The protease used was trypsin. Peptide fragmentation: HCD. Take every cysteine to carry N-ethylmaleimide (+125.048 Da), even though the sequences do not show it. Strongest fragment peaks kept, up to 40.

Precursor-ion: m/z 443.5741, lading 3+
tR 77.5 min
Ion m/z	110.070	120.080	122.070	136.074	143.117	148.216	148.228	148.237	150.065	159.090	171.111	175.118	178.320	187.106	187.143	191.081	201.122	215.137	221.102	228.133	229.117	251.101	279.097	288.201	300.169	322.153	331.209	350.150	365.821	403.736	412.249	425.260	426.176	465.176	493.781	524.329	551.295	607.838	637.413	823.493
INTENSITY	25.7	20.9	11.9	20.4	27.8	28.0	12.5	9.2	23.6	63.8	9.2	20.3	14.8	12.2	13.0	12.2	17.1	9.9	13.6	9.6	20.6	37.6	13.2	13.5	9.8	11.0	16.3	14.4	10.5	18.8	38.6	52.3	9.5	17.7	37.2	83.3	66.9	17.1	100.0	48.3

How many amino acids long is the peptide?
Residues: 11.

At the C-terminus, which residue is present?
R = arginine.

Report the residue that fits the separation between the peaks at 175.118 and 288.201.
Gap 113.083: leucine or isoleucine (L/I), residue mass 113.084.

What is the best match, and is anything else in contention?
#1 GGLDYWLVHLR - 0.99

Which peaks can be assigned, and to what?
| m/z | ion |
|---|---|
| 175.118 | y1+ |
| 288.201 | y2+ |
| 425.260 | y3+ |
| 524.329 | y4+ |
| 637.413 | y5+ |
| 823.493 | y6+ |
| 412.249 | y6++ |
| 493.781 | y7++ |
| 551.295 | y8++ |
| 607.838 | y9++ |
| 228.133 | b3+ |
| 403.736 | y6-NH3++ |
| 143.117 | int GL-CO |
| 171.111 | int GL |
| 201.122 | int LD-CO |
| 229.117 | int LD |
| 251.101 | int DY-CO |
| 279.097 | int DY |
| 300.169 | int WL |
| 322.153 | int YW-CO |
| 350.150 | int YW |
| 465.176 | int DYW |
| 110.070 | imm H |
| 136.074 | imm Y |
| 159.090 | imm W |

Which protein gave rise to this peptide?
Bifunctional lycopene cyclase/phytoene synthase (AAT19DRAFT_8589, A0A2T0AHN0, Rhodotorula toruloides), residues 2 to 12; it is shared, with other genes numbering 3.

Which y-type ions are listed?
y1, y2, y3, y4, y5, y6, y7, y8 and y9.

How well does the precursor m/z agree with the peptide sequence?
Expected m/z 443.5752; deviation -2.4 ppm.

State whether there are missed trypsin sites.
No site was missed.